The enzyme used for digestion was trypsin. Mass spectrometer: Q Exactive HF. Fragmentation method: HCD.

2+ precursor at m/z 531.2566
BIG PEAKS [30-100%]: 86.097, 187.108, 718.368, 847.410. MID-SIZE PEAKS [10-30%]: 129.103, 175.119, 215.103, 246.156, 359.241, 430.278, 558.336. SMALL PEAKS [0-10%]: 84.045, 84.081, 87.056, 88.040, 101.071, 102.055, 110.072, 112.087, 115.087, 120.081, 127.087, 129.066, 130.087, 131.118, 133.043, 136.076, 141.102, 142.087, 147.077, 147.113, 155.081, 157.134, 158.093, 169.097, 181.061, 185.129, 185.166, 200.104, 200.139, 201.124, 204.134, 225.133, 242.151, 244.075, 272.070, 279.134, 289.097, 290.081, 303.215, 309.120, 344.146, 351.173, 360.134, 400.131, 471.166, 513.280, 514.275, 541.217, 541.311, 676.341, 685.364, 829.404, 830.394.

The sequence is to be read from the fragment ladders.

The neutral mass calculated from the precursor m/z 531.2566 and charge 2+ is 1060.499 Da.

y ions in order from the C-terminus, measured from water plus a proton (19.018):
y1 175.119: +156.101 = R
y2 246.156: +71.037 = A
y3 359.241: +113.085 = L/I
y4 430.278: +71.037 = A
y5 558.336: +128.058 = Q
y6 718.368: +160.032 = C(+57.02)
y7 847.410: +129.042 = E
What is left from the last y ion to MH+: 214.10 = perhaps D + V (order unknown)

For the b series, read from the N-terminus and start from a proton (1.007):
b2 215.103: +214.096 = perhaps D + V (order unknown)
b3 344.146: +129.043 = E

From these steps alone: [214.096 Da]EC(cam)QALAR. Read L as L or I.

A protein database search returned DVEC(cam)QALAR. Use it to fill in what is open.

- DV: calculated 214.095, observed 214.096
Its calculated mass is 1060.497 Da, and the precursor gives 1060.499.

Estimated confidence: 99%
Peak annotations: 84.05 imm E-H2O, 86.10 imm L/I, 88.04 a1+, 101.07 imm Q, 102.06 imm E, 112.09 imm R-NH3, 133.04 imm C(cam), 157.13 AL-CO internal, 158.09 y1-NH3+, 175.12 y1+, 185.13 AL internal, 187.11 a2+, 200.10 QA internal, 215.10 b2+, 246.16 y2+, 272.07 EC(cam)-H2O internal, 289.10 C(cam)Q internal, 290.08 EC(cam) internal, 344.15 b3+, 351.17 y6-NH3++, 359.24 y3+, 360.13 C(cam)QA internal, 430.28 y4+, 541.31 y5-NH3+, 558.34 y5+, 718.37 y6+, 829.40 y7-H2O+, 847.41 y7+